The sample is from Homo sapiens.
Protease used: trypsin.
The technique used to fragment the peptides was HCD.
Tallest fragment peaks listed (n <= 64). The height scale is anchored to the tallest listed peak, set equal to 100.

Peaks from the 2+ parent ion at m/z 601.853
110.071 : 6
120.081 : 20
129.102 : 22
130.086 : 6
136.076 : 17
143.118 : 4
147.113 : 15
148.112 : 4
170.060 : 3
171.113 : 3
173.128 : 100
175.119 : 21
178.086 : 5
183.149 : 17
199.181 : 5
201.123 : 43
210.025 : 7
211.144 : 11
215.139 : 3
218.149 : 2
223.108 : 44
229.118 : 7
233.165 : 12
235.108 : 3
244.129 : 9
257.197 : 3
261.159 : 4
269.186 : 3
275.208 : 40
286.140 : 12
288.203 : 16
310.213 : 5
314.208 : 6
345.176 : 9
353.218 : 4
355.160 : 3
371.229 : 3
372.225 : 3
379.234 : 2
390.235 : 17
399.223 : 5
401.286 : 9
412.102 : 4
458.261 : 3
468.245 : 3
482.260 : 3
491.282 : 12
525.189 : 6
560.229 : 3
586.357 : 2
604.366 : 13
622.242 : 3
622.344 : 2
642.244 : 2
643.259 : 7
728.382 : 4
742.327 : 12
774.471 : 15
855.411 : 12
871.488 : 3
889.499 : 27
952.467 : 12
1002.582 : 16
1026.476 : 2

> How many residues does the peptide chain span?
The peptide is 11 residues long.

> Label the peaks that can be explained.
147.11 [y1+]; 275.21 [y2+]; 390.24 [y3+]; 491.28 [y4+]; 604.37 [y5+]; 774.47 [y7+]; 889.50 [y8+]; 1002.58 [y9+]; 201.12 [b2+]; 314.21 [b3+]; 129.10 [y1-H2O+]; 130.09 [y1-NH3+]; 257.20 [y2-H2O+]; 372.23 [y3-H2O+]; 586.36 [y5-H2O+]; 871.49 [y8-H2O+]; 468.25 [b5-H2O+]; 173.13 [a2+]; 143.12 [internal GI-CO]; 171.11 [internal GI]; 215.14 [internal LT]; 229.12 [internal ID]; 244.13 [internal N(deam)K]; 286.14 [internal IDG]; 345.18 [internal TN(deam)K]; 399.22 [internal LIDG]; 458.26 [internal LTN(deam)K]

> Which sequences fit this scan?
SLIDGILTN(deam)KK, probability 99%

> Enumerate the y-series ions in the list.
y1, y2, y3, y4, y5, y7, y8 and y9.

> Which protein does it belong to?
17-beta-hydroxysteroid dehydrogenase 13 (HSD17B13, Q7Z5P4), residues 245 to 255.

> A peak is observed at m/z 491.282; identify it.
Peak at m/z 491.282, assigned y4+: the last 4 residues (TNKK), charge 1+.

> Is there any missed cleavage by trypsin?
1 missed: after K10.